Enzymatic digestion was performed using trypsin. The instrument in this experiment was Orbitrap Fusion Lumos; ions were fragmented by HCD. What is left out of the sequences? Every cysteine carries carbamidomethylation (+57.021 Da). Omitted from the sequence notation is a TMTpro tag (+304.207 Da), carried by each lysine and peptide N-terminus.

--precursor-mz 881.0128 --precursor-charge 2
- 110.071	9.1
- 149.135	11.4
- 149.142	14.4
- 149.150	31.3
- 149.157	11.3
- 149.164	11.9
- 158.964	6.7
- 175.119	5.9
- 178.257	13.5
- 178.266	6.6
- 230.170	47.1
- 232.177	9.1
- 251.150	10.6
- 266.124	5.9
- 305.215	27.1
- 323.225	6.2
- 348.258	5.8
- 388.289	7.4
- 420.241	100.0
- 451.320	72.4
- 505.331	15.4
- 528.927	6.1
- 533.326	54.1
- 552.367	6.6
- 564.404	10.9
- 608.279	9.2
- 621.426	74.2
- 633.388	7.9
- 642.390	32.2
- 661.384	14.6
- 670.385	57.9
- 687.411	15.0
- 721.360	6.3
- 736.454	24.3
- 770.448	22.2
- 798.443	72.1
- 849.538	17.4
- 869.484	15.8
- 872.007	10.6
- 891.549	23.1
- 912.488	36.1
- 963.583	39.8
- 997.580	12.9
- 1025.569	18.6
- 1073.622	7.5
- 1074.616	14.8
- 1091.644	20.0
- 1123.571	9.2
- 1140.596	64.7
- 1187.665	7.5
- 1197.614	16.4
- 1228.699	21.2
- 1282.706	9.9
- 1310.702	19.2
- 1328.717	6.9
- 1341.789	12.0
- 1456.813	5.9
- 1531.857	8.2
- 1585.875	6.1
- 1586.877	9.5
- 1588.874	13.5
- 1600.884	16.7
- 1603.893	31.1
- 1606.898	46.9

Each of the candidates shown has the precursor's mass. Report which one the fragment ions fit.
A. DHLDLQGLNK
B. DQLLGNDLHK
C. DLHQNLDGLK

C: DLHQNLDGLK. Matched b and y ions stand at 6 for A, 5 for B and 18 for C.

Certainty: 99%
What each peak is: {"451.32": "y1", "564.40": "y2", "621.43": "y3", "736.45": "y4", "849.54": "y5", "963.58": "y6", "1091.64": "y7", "1228.70": "y8", "1341.79": "y9", "420.24": "b1", "533.33": "b2", "670.39": "b3", "798.44": "b4", "912.49": "b5", "1025.57": "b6", "1140.60": "b7", "1197.61": "b8", "1310.70": "b9", "1073.62": "y7-H2O", "1074.62": "y7-NH3", "1123.57": "b7-NH3", "505.33": "a2", "642.39": "a3", "770.45": "a4", "997.58": "a6", "1282.71": "a9", "872.01": "parent-H2O^2+", "251.15": "internal LH", "266.12": "internal HQ", "110.07": "immonium H", "305.22": "cleaved tag"}